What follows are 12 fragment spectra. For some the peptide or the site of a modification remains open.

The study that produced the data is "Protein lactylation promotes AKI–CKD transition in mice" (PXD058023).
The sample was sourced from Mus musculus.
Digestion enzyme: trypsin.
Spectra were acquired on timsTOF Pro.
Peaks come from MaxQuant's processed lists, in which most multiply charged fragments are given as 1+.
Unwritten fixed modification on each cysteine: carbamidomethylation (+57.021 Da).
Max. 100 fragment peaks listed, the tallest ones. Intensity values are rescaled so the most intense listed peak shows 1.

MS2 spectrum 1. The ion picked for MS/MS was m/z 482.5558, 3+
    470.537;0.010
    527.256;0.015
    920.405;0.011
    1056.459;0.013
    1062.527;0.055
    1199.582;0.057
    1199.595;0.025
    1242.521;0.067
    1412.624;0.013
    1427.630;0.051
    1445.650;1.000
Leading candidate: DMHSAYK(hib)HADGK
Reliability: 0.35
Fragment ions: y5+ (527.256), b8+ (1056.459), y9+ (1062.527), y10+ (1199.582), b10+ (1242.521), p+ (1445.650)

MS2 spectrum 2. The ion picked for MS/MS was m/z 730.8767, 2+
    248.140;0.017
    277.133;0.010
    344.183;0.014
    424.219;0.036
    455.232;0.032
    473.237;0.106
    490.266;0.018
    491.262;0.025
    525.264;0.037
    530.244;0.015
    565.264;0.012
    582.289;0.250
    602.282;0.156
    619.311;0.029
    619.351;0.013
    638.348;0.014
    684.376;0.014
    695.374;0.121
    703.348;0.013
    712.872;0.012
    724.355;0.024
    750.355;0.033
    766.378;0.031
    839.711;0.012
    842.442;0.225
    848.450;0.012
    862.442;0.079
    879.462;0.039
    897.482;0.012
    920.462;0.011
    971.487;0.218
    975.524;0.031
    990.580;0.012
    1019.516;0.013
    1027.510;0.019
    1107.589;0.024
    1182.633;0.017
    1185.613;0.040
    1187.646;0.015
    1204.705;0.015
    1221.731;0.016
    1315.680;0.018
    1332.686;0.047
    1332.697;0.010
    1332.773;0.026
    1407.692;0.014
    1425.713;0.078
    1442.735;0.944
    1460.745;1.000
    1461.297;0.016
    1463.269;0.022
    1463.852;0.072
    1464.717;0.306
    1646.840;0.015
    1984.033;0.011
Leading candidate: QFK(hib)EFLGTYNK
Reliability: 0.90
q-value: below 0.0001 | From protein: Mitochondrial import inner membrane translocase subunit Tim9 (Timm9, Q9WV98) | Order not shown by the fragments: Y9-K11
Fragment ions: a2+ (248.140), y3+ (424.219), b3-NH3+ (473.237), b3+ (490.266), y4+ (525.264), y5-NH3+ (565.264), y5+ (582.289), b4-NH3+ (602.282), b4+ (619.311), y6+ (695.374), b5+ (766.378), y7+ (842.442), b6-NH3+ (862.442), b6+ (879.462), y8+ (971.487), b8-H2O+ (1019.516), y9+ (1185.613), y10+ (1332.686), p+ (1460.745)

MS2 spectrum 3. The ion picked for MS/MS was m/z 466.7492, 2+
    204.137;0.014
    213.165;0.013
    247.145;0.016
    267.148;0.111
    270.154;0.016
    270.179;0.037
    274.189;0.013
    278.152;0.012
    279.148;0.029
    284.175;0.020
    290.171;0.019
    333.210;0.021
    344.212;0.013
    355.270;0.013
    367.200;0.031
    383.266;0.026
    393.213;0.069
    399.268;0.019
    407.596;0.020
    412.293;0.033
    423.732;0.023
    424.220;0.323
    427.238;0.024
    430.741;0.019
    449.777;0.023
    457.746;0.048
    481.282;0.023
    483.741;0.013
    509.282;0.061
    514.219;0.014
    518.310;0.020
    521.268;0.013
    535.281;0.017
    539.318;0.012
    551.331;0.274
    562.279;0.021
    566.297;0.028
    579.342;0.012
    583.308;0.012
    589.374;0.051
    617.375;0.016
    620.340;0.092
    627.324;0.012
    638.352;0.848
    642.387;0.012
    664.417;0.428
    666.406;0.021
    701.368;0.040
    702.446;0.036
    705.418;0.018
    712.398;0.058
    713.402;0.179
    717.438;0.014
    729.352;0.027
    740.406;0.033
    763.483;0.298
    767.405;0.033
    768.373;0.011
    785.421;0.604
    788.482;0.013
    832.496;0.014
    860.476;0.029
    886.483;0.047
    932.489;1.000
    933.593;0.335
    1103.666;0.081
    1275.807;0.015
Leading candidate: FFK(hib)GYGK
Reliability: 0.90
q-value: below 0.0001 | From protein: Serine/arginine-rich splicing factor 4 (Srsf4, Q8VE97) | Order not shown by the fragments: G6-K7
Fragment ions: y2+ (204.137), a2+ (267.148), y3+ (367.200), y6++ (393.213), y4+ (424.220), p-H2O++ (457.746), a3+ (481.282), b3+ (509.282), b4+ (566.297), y5+ (638.352), a5+ (701.368), b5+ (729.352), b6-H2O+ (768.373), y6+ (785.421), p+ (932.489)

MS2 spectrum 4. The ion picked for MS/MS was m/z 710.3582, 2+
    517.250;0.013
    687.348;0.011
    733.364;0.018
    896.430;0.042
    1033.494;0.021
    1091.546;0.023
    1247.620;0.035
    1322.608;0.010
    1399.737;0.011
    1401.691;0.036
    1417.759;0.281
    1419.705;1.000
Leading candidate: ATK(hib)HYEMLANR
Reliability: 0.40
Fragment ions: y8++ (517.250), b5+ (687.348), y6+ (733.364), y7+ (896.430), y8+ (1033.494), y9+ (1247.620), p+ (1419.705)

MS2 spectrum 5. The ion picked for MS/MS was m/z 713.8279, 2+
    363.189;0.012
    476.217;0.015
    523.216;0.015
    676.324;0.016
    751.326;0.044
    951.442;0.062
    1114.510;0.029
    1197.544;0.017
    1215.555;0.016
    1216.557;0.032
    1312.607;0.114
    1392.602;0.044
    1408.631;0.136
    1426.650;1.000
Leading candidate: NPTYK(lac)EVCSEK
Reliability: 0.90
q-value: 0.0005 | From protein: Mitochondrial peptide methionine sulfoxide reductase (Msra, Q9D6Y7) | Order not shown by the fragments: E6-V7, S9-K11
Fragment ions: y3+ (363.189), b4+ (476.217), y4+ (523.216), b5+ (676.324), y6+ (751.326), y7+ (951.442), y8+ (1114.510), y9-H2O+ (1197.544), y9+ (1215.555), y10+ (1312.607), p+ (1426.650)

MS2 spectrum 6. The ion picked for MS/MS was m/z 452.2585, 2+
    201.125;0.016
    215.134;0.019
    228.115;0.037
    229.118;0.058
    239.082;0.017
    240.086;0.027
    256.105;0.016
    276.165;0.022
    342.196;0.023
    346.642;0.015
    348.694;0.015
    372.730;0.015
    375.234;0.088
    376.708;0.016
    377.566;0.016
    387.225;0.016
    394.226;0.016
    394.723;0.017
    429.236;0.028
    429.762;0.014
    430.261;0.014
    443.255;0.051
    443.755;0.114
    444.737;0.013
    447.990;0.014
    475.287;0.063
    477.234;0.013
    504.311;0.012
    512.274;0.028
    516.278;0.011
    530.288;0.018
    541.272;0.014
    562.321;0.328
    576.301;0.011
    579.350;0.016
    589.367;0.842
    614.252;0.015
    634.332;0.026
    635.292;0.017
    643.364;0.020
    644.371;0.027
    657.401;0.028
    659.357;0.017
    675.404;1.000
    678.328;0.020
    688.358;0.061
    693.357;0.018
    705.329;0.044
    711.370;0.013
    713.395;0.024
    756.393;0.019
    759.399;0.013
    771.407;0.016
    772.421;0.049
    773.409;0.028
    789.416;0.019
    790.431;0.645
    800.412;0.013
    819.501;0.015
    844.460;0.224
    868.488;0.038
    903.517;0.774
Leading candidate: LDLSK(hib)NK
Reliability: 0.85
Competing matches: LDLSKNK(hib) 0.05
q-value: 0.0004 | Order not shown by the fragments: N6-K7
Fragment ions for the leading candidate: a2+ (201.125), b2+ (229.118), b4+ (429.236), p-H2O++ (443.255), y3+ (475.287), y4+ (562.321), b5+ (643.364), y5-H2O+ (657.401), y5+ (675.404), y6-H2O+ (772.421), y6-NH3+ (773.409), y6+ (790.431), p+ (903.517)

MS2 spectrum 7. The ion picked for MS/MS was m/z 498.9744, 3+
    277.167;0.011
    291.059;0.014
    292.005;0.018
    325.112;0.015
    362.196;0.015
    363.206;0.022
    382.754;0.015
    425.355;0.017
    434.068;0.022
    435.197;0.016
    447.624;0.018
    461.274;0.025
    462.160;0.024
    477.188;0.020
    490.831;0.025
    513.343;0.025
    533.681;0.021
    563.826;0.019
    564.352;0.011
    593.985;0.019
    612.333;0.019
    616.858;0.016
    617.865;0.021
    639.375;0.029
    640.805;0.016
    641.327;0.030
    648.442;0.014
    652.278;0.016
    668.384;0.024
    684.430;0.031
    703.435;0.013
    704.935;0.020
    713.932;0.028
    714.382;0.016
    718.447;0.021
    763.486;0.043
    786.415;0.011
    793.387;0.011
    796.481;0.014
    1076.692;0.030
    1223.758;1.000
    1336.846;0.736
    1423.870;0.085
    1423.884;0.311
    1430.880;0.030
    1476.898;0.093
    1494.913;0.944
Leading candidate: ASIFK(hib)VHLRPLK
Reliability: 0.75
Fragment ions: int FK(hib)V (461.274), y4+ (513.343), int K(hib)VHL (564.352), y11-H2O++ (703.435), y6+ (763.486), y8+ (1076.692), y9+ (1223.758), y10+ (1336.846), y11+ (1423.884), p+ (1494.913)

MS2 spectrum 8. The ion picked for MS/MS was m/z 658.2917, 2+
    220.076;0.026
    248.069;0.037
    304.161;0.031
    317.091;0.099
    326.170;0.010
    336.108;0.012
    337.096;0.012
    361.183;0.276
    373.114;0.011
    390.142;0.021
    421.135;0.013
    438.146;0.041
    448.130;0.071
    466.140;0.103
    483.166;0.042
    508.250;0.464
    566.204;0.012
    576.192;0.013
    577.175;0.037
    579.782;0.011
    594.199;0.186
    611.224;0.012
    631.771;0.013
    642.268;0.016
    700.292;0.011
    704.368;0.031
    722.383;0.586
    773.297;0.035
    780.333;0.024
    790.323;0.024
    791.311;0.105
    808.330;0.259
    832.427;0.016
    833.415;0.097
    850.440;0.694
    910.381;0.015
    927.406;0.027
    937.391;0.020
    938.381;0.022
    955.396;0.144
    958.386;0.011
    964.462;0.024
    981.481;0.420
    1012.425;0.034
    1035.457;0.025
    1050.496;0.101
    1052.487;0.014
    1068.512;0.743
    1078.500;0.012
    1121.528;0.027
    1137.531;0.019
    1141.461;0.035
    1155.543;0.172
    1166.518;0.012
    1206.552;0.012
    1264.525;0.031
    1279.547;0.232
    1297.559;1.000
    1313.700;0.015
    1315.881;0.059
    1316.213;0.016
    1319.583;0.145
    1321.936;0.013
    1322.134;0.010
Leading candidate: CSSMQK(hib)FGER
Reliability: 0.90
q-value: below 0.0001 | From protein: Albumin (Alb, P07724) | Order not shown by the fragments: none
Fragment ions: a2+ (220.076), b2+ (248.069), y2+ (304.161), b3-H2O+ (317.091), y3+ (361.183), a4+ (438.146), b4-H2O+ (448.130), b4+ (466.140), y4+ (508.250), a5+ (566.204), b5-H2O+ (576.192), b5-NH3+ (577.175), b5+ (594.199), y5-H2O+ (704.368), y5+ (722.383), a6+ (780.333), b6-H2O+ (790.323), b6-NH3+ (791.311), b6+ (808.330), y6-H2O+ (832.427), y6-NH3+ (833.415), y6+ (850.440), a7+ (927.406), b7-H2O+ (937.391), b7-NH3+ (938.381), b7+ (955.396), y7-NH3+ (964.462), y7+ (981.481), b8+ (1012.425), y8-H2O+ (1050.496), y8+ (1068.512), y9-H2O+ (1137.531), b9+ (1141.461), y9+ (1155.543)

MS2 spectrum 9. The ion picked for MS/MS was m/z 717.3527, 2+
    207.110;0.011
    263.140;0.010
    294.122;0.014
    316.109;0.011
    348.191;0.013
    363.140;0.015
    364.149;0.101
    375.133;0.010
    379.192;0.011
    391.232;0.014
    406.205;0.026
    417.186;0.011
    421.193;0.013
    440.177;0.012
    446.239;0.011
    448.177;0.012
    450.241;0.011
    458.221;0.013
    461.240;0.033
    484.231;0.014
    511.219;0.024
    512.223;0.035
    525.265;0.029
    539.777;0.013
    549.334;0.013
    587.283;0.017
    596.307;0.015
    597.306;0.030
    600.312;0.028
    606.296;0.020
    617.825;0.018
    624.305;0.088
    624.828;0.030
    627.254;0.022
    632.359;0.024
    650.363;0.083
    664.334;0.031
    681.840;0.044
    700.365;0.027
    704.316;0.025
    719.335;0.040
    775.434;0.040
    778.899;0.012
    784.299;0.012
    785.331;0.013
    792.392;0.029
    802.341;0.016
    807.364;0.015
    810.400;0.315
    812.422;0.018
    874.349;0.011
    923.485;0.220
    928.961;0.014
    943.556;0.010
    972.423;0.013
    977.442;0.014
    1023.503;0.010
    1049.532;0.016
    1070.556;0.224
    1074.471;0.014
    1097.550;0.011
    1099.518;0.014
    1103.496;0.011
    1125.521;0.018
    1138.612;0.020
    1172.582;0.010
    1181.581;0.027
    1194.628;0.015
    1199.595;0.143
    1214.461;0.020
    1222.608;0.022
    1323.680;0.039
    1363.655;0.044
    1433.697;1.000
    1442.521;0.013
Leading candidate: AYEFLCTK(hib)STK
Reliability: 0.85
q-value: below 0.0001 | From protein: DnaJ heat shock protein family (Hsp40) member C13 (Dnajc13, D4AFX7) | Order not shown by the fragments: S9-K11
Fragment ions: a2+ (207.110), b3+ (364.149), int FLC (421.193), b4+ (511.219), y4+ (549.334), a5+ (596.307), y9++ (600.312), b5-H2O+ (606.296), b5+ (624.305), y5-H2O+ (632.359), y5+ (650.363), y10++ (681.840), y6-H2O+ (792.392), y6+ (810.400), y7+ (923.485), y8+ (1070.556), b8+ (1099.518), y9-H2O+ (1181.581), y9+ (1199.595), p+ (1433.697)

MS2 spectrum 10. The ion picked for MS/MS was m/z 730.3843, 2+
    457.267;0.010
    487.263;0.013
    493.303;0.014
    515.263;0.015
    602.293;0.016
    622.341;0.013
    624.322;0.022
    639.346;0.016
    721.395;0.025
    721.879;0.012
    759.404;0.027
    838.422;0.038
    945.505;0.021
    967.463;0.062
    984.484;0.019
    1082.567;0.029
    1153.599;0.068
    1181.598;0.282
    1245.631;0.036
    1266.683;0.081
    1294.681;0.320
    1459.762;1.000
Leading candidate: TLYHSVHEK(hib)IF
Reliability: 0.90
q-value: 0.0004 | From protein: Persulfide dioxygenase ETHE1, mitochondrial (Ethe1, Q9DCM0) | Order not shown by the fragments: T1-L2
Fragment ions: int EK(hib)I (457.267), y3+ (493.303), b4+ (515.263), b5+ (602.293), y4+ (622.341), y5+ (759.404), b7+ (838.422), y7+ (945.505), b8+ (967.463), y8+ (1082.567), a9+ (1153.599), b9+ (1181.598), y9+ (1245.631), a10+ (1266.683), b10+ (1294.681), p+ (1459.762)

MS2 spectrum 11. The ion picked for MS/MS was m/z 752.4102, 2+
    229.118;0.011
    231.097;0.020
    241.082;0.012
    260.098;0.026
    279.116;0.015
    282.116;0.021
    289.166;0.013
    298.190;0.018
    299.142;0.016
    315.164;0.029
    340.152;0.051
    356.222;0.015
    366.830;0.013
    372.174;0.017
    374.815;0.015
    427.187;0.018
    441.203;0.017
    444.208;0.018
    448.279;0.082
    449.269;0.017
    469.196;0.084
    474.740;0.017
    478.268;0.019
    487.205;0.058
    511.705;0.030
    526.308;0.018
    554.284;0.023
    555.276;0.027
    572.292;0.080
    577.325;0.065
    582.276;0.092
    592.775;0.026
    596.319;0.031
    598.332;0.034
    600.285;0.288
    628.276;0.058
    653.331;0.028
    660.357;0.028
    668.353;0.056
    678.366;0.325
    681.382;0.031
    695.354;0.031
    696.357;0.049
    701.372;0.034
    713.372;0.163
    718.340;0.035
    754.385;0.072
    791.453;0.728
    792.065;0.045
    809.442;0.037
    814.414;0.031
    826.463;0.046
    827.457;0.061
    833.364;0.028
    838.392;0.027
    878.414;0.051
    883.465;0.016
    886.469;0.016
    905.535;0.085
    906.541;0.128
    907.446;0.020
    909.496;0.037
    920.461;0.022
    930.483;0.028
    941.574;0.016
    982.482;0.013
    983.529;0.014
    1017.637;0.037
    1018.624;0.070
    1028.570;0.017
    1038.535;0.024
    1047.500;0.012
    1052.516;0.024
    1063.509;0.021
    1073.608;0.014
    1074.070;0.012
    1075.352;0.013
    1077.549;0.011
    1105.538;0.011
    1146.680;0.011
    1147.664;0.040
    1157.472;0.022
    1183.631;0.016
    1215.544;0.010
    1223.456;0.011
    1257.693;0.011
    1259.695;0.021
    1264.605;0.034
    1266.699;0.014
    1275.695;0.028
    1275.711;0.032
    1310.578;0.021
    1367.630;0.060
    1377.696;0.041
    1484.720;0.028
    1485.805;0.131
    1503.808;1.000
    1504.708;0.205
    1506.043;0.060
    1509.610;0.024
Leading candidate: EVEELILTESK(hib)K
Reliability: 0.85
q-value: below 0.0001 | From protein: Apoptosis inhibitor 5 (Api5, O35841) | Order not shown by the fragments: E1-V2, S10-K12
Fragment ions: b2+ (229.118), b3-H2O+ (340.152), int ELI (356.222), y3+ (448.279), b4-H2O+ (469.196), b4+ (487.205), a5+ (572.292), y4+ (577.325), b5-H2O+ (582.276), b5+ (600.285), y5-H2O+ (660.357), y5+ (678.366), b6-H2O+ (695.354), b6+ (713.372), y6+ (791.453), b7+ (826.463), b8-H2O+ (909.496), y8+ (1017.637), b9-H2O+ (1038.535), y9+ (1146.680), y10-H2O+ (1257.693), y10+ (1275.711)

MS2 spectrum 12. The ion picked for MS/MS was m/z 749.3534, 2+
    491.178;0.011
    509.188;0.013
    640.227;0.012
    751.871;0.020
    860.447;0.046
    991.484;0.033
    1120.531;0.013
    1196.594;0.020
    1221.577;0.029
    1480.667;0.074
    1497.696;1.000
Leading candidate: WDYDKNEWK(hib)K
Reliability: 0.20
Competing matches: WDYDK(hib)NEWKK 0.15; WDYDKNEWKK(hib) 0.05
Fragment ions for the leading candidate: y8+ (1196.594), p+ (1497.696)